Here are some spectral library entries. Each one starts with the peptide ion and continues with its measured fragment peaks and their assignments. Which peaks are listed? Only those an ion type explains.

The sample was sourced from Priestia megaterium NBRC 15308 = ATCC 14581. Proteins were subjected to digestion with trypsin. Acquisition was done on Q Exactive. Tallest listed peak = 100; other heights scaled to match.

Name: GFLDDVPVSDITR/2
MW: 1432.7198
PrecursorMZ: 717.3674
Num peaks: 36
112.088 1 imm. R-NH3
120.081 35 imm. F
158.092 3 y1-NH3
169.098 2 internal VS-H2O
169.133 6 internal VP-CO
175.119 12 y1
177.102 33 a2
187.108 4 internal VS
187.144 4 internal IT-CO
197.128 5 internal VP
201.123 2 internal LD-CO
205.097 20 b2
215.103 1 internal DV
215.139 3 internal IT
229.118 6 internal LD
233.165 4 internal FL-CO
259.143 10 y2-NH3
261.160 3 internal FL
276.167 3 y2
318.181 3 b3
344.144 13 internal LDD
372.227 3 y3-NH3
376.186 5 internal FLD
389.250 17 y3
399.186 6 internal PVSD
433.208 1 b4
487.253 1 y4-NH3
491.215 1 internal FLDD
504.276 2 y4
591.306 5 y5
690.373 3 y6
769.417 2 y7-H2O
770.407 5 y7-NH3
787.429 100 y7
886.496 9 y8
1116.549 3 y10
Confidence: almost certain, 99%

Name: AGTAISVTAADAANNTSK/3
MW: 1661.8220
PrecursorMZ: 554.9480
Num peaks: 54
115.087 20 internal AA-CO
129.065 10 b2
129.102 30 y1-H2O
130.086 17 y1-NH3
141.066 26 internal GT-H2O
143.081 25 internal AA
145.097 38 internal TA-CO
147.113 24 y1
155.081 13 internal TA-H2O
157.133 11 internal AI-CO
158.092 5 internal AN-CO
159.076 43 internal GT
159.113 23 internal SV-CO
173.092 39 internal TA
183.113 8 internal IS-H2O
185.128 8 internal AI
186.087 15 internal AN
187.071 31 internal AD
187.107 13 internal SV
198.086 5 internal NT-H2O
201.124 12 internal IS
212.102 63 b3-H2O
216.098 10 internal NT
216.134 7 y2-H2O
229.093 13 internal NN
230.113 18 b3
234.145 31 y2
244.128 16 internal TAA
258.108 25 internal AAD
283.140 63 b4-H2O
301.150 19 b4
335.192 30 y3
359.154 16 internal TAAD
396.225 20 b5-H2O
431.225 6 y4-H2O
432.209 9 y4-NH3
449.234 28 y4
483.257 27 b6-H2O
545.264 4 y5-H2O
546.251 28 y5-NH3
563.281 72 y5
582.329 11 b7-H2O
616.303 8 y6-H2O
617.288 15 y6-NH3
634.314 100 y6
683.372 10 b8-H2O
688.325 7 y7-NH3
705.352 58 y7
754.410 15 b9-H2O
803.355 11 y8-NH3
820.376 48 y8
874.397 5 y9-NH3
891.415 24 y9
962.452 5 y10
Confidence: almost certain, 99%

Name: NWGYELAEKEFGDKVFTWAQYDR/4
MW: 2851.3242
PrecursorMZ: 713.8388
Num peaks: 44
200.103 3 internal AQ
201.087 4 internal AE
215.139 4 internal EL-CO
221.092 25 internal GY
240.134 14 internal EK-H2O
243.132 3 internal EL
244.130 3 internal DK
249.124 3 internal FT
258.145 7 internal EK
273.135 56 a2
283.115 5 b2-H2O
284.102 17 b2-NH3
290.146 6 y2
293.113 9 internal YE
301.127 10 b2
314.169 5 internal ELA
350.134 15 internal GYE
358.150 4 b3
406.198 3 internal YEL
436.182 6 y3-NH3
448.218 4 internal FGDK
453.208 17 y3
458.228 5 internal AEKE
463.220 3 internal GYEL
563.257 4 y4-H2O
564.243 9 y4-NH3
581.268 26 y4
635.286 3 y5-NH3
648.337 3 y10-H2O^2+
652.305 58 y5
834.400 6 b14^2+
838.384 53 y6
939.431 54 y7
1045.512 5 y17^2+
1068.487 13 y8-H2O
1086.500 100 y8
1167.556 3 y9-H2O
1185.569 31 y9
1313.659 11 y10
1485.720 7 y12
1632.784 7 y13
1761.831 5 y14
2018.949 4 y16
2203.073 5 y18
Confidence: almost certain, 99%

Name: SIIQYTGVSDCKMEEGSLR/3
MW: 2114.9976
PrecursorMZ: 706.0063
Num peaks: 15
173.128 100 a2
175.119 18 y1
201.123 38 b2
242.150 25 internal IQ
247.107 20 internal YT-H2O
265.119 11 internal YT
432.257 22 y4
561.303 16 y5
627.773 9 y11^2+
690.338 17 y6
756.349 7 y14^2+
821.388 29 y7
1052.487 11 y9
1167.519 11 b11
1254.545 58 y11
Confidence: almost certain, 99%